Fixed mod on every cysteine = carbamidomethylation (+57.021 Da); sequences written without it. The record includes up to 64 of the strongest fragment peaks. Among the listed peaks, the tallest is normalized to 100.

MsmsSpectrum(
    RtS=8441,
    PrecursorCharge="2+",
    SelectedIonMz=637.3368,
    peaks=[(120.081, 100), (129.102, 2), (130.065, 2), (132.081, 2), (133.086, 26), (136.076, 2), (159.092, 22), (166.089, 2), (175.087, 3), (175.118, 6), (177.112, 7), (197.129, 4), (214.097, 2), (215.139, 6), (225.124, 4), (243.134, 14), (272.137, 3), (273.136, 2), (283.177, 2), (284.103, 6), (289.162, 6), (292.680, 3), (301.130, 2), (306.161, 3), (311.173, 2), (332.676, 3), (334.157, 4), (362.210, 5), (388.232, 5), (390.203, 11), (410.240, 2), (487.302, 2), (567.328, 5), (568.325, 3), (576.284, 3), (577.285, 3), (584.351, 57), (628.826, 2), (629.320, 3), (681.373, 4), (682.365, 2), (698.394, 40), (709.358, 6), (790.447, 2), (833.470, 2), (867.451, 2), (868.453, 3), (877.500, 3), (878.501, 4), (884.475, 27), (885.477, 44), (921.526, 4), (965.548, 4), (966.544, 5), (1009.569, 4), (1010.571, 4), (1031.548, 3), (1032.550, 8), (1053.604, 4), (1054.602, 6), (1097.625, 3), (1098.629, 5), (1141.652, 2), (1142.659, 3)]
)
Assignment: [Formyl]-TLFWNPVVNR (highly likely, 90%)
Elemental formula: C60H88N16O15
Precursor mass error: -1.9 ppm
Bond coverage: 8 of 9
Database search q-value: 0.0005
Stretches of unproven order: T1-L2
Annotation: F immonium (120.081); y5 (584.351); y6 (698.394); y7 (884.475); W immonium (159.092); b2 (243.134); b3 (390.203); y2 (289.162); a2 (215.139); y1 (175.118); y3 (388.232); a3 (362.210); y5-NH3 (567.328); y6-NH3 (681.373); internal-PV (197.129); b2-H2O (225.124); internal-FW (334.157); internal-FW-CO (306.161); b4 (576.284); y2-NH3 (272.137); y5++ (292.680); y8 (1031.548); internal-NPV (311.173); y4 (487.302); internal-NPVV (410.240); internal-WN (301.130); prec-NH3++ (628.826); y7-NH3 (867.451); internal-WN-CO (273.136)

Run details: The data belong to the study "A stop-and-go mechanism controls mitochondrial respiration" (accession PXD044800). Source organism: Saccharomyces cerevisiae. Sample details: material: mitochondria. The digesting enzyme was trypsin. MS used: Orbitrap Exploris 480.